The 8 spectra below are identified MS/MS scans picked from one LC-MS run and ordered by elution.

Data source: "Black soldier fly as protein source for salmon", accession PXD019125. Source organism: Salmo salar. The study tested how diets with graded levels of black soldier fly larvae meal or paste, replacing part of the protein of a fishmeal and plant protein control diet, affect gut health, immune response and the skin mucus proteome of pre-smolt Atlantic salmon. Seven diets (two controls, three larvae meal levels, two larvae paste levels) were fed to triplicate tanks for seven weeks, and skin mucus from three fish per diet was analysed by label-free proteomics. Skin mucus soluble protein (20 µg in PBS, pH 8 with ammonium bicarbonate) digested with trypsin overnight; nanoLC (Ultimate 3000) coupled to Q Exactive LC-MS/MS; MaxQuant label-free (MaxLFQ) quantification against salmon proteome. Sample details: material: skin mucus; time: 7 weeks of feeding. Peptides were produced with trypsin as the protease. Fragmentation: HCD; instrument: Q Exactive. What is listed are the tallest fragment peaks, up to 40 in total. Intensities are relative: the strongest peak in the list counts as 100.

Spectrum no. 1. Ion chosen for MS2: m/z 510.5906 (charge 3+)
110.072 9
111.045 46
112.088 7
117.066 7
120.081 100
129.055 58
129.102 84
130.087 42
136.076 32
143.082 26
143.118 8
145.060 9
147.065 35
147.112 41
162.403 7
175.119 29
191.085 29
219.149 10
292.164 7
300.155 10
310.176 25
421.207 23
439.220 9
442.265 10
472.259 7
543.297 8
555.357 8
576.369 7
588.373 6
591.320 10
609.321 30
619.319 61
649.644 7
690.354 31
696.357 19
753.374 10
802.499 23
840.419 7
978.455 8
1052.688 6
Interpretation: FVRSEASGSGLEYK
Confidence: secure
Chemical formula: C67H104N18O23
Precursor error: -1.4 ppm
Bond coverage: 9 of 13
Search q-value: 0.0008
Precursor neutral mass: 1528.750 Da
What each peak is:
110.072 9 n/a
111.045 46 n/a
112.088 7 imm. R-NH3
117.066 7 int(SG-CO)
120.081 100 imm. F
129.055 58 n/a
129.102 84 y1-H2O
130.087 42 y1-NH3
136.076 32 imm. Y
143.082 26 n/a
143.118 8 n/a
145.060 9 int(SG)
147.065 35 n/a
147.112 41 y1
162.403 7 n/a
175.119 29 n/a
191.085 29 n/a
219.149 10 a2
292.164 7 y2-H2O
300.155 10 int(GLE)
310.176 25 y2
421.207 23 y3-H2O
439.220 9 y3
442.265 10 n/a
472.259 7 b4-H2O
543.297 8 n/a
555.357 8 n/a
576.369 7 n/a
588.373 6 n/a
591.320 10 y5-H2O
609.321 30 y5
619.319 61 b5
649.644 7 n/a
690.354 31 b6
696.357 19 y6
753.374 10 y7
802.499 23 n/a
840.419 7 y8
978.455 8 b10
1052.688 6 n/a

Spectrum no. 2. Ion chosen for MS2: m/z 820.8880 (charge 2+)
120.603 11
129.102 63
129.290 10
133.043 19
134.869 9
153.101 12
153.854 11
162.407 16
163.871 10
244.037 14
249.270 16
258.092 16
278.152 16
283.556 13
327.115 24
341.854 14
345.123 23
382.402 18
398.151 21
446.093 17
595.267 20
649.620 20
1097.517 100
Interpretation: C[+57.0215]PSAKPYLEESTMK
Confidence: probable
Chemical formula: C70H113N17O24S2
Precursor error: +1.7 ppm
Bond coverage: 5 of 13
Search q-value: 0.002
Precursor neutral mass: 1639.761 Da
What each peak is:
120.603 11 n/a
129.102 63 y1-H2O
129.290 10 n/a
133.043 19 a1
134.869 9 n/a
153.101 12 n/a
153.854 11 n/a
162.407 16 n/a
163.871 10 n/a
244.037 14 n/a
249.270 16 n/a
258.092 16 b2
278.152 16 y2
283.556 13 n/a
327.115 24 b3-H2O
341.854 14 n/a
345.123 23 b3
382.402 18 n/a
398.151 21 b4-H2O
446.093 17 n/a
595.267 20 y5
649.620 20 n/a
1097.517 100 y9

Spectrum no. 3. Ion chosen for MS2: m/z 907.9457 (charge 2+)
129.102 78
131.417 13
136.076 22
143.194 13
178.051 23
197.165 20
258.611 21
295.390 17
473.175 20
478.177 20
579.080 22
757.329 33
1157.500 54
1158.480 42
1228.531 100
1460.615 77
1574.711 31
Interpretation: KLLTMAGIDDC[+57.0215]YTSAR
Confidence: probable
Chemical formula: C76H127N21O26S2
Precursor error: +3.6 ppm
Bond coverage: 4 of 15
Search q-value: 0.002
Precursor neutral mass: 1813.877 Da
What each peak is:
129.102 78 n/a
131.417 13 n/a
136.076 22 imm. Y
143.194 13 n/a
178.051 23 n/a
197.165 20 n/a
258.611 21 n/a
295.390 17 n/a
473.175 20 n/a
478.177 20 n/a
579.080 22 n/a
757.329 33 y6
1157.500 54 y10
1158.480 42 n/a
1228.531 100 y11
1460.615 77 y13
1574.711 31 n/a

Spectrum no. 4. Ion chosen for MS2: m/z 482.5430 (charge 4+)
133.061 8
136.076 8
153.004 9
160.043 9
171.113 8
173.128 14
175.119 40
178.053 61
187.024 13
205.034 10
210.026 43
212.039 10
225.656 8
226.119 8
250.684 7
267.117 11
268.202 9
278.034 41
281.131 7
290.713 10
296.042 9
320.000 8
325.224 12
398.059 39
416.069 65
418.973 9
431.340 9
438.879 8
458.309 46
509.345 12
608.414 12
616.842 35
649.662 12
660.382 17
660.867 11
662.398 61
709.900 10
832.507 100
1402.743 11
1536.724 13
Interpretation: PKVALVTGSNKGIGFAIVR
Confidence: probable
Chemical formula: C88H151N25O23
Precursor error: +0.7 ppm
Bond coverage: 7 of 18
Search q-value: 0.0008
Precursor neutral mass: 1926.143 Da
What each peak is:
133.061 8 n/a
136.076 8 n/a
153.004 9 n/a
160.043 9 n/a
171.113 8 n/a
173.128 14 n/a
175.119 40 y1
178.053 61 n/a
187.024 13 n/a
205.034 10 n/a
210.026 43 n/a
212.039 10 n/a
225.656 8 n/a
226.119 8 n/a
250.684 7 n/a
267.117 11 n/a
268.202 9 n/a
278.034 41 n/a
281.131 7 n/a
290.713 10 n/a
296.042 9 n/a
320.000 8 n/a
325.224 12 b3
398.059 39 n/a
416.069 65 n/a
418.973 9 n/a
431.340 9 n/a
438.879 8 n/a
458.309 46 y4
509.345 12 b5
608.414 12 b6
616.842 35 n/a
649.662 12 n/a
660.382 17 y13²⁺
660.867 11 n/a
662.398 61 y6
709.900 10 y14²⁺
832.507 100 y8
1402.743 11 n/a
1536.724 13 n/a

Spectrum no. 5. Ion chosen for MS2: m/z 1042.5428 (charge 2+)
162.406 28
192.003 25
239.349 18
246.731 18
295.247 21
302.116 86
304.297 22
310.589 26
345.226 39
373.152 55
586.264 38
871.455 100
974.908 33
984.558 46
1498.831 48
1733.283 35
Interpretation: [+42.0106]-MQANVTSNVILPDAKDLGR
Confidence: probable
Chemical formula: C88H150N26O30S
Precursor error: -1.0 ppm
Bond coverage: 6 of 18
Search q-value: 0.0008
Precursor neutral mass: 2083.071 Da
What each peak is:
162.406 28 n/a
192.003 25 n/a
239.349 18 n/a
246.731 18 n/a
295.247 21 n/a
302.116 86 b2
304.297 22 n/a
310.589 26 n/a
345.226 39 y3
373.152 55 b3
586.264 38 b5
871.455 100 y8
974.908 33 n/a
984.558 46 y9
1498.831 48 y14
1733.283 35 n/a

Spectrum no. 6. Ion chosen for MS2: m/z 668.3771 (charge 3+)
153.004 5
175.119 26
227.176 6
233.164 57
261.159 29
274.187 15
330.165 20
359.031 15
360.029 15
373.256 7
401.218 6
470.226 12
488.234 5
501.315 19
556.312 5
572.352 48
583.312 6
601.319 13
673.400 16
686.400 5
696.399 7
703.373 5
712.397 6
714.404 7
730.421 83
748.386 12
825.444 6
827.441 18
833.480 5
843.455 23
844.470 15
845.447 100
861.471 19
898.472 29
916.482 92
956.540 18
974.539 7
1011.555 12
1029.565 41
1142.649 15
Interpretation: LFLGTSELLLADGTAQVVR
Confidence: secure
Chemical formula: C90H151N23O28
Precursor error: -0.2 ppm
Bond coverage: 13 of 18
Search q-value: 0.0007
Precursor neutral mass: 2002.109 Da
What each peak is:
153.004 5 n/a
175.119 26 y1
227.176 6 int(LL)
233.164 57 a2
261.159 29 b2
274.187 15 y2
330.165 20 int(SEL)
359.031 15 n/a
360.029 15 n/a
373.256 7 y3
401.218 6 n/a
470.226 12 n/a
488.234 5 n/a
501.315 19 y4
556.312 5 n/a
572.352 48 y5
583.312 6 n/a
601.319 13 n/a
673.400 16 y6
686.400 5 n/a
696.399 7 n/a
703.373 5 n/a
712.397 6 n/a
714.404 7 n/a
730.421 83 y7
748.386 12 b7
825.444 6 n/a
827.441 18 y8-H2O
833.480 5 a8
843.455 23 b8-H2O
844.470 15 n/a
845.447 100 y8
861.471 19 b8
898.472 29 y9-H2O
916.482 92 y9
956.540 18 b9-H2O
974.539 7 n/a
1011.555 12 y10-H2O
1029.565 41 y10
1142.649 15 y11

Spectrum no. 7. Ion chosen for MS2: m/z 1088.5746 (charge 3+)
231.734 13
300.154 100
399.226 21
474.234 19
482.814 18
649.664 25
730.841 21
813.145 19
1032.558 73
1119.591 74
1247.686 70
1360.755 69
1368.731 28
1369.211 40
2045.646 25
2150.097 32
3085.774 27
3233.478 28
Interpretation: AVEVEPSAAFLNTNDVFVLKSPNTVFLWR
Confidence: probable
Chemical formula: C152H231N37O43
Precursor error: -0.2 ppm
Bond coverage: 8 of 28
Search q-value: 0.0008
Precursor neutral mass: 3262.702 Da
What each peak is:
231.734 13 n/a
300.154 100 b3
399.226 21 b4
474.234 19 int(PSAAF)
482.814 18 n/a
649.664 25 n/a
730.841 21 n/a
813.145 19 n/a
1032.558 73 y8
1119.591 74 y9
1247.686 70 y10
1360.755 69 y11
1368.731 28 y24²⁺
1369.211 40 n/a
2045.646 25 n/a
2150.097 32 y18
3085.774 27 n/a
3233.478 28 n/a

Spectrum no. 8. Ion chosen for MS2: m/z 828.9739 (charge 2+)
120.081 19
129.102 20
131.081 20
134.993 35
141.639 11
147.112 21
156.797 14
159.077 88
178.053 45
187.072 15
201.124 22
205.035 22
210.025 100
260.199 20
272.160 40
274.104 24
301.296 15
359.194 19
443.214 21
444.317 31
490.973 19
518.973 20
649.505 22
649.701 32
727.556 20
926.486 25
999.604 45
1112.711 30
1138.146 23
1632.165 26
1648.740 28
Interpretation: SALSGELEDVVLALLK
Confidence: secure
Chemical formula: C74H129N17O25
Precursor error: -0.8 ppm
Bond coverage: 8 of 15
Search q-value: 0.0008
Precursor neutral mass: 1655.933 Da
What each peak is:
120.081 19 n/a
129.102 20 y1-H2O
131.081 20 a2
134.993 35 n/a
141.639 11 n/a
147.112 21 y1
156.797 14 n/a
159.077 88 b2
178.053 45 n/a
187.072 15 n/a
201.124 22 n/a
205.035 22 n/a
210.025 100 n/a
260.199 20 y2
272.160 40 b3
274.104 24 int(SGE)
301.296 15 n/a
359.194 19 b4
443.214 21 int(EDVV)
444.317 31 y4
490.973 19 n/a
518.973 20 n/a
649.505 22 n/a
649.701 32 n/a
727.556 20 n/a
926.486 25 n/a
999.604 45 y9
1112.711 30 y10
1138.146 23 n/a
1632.165 26 n/a
1648.740 28 n/a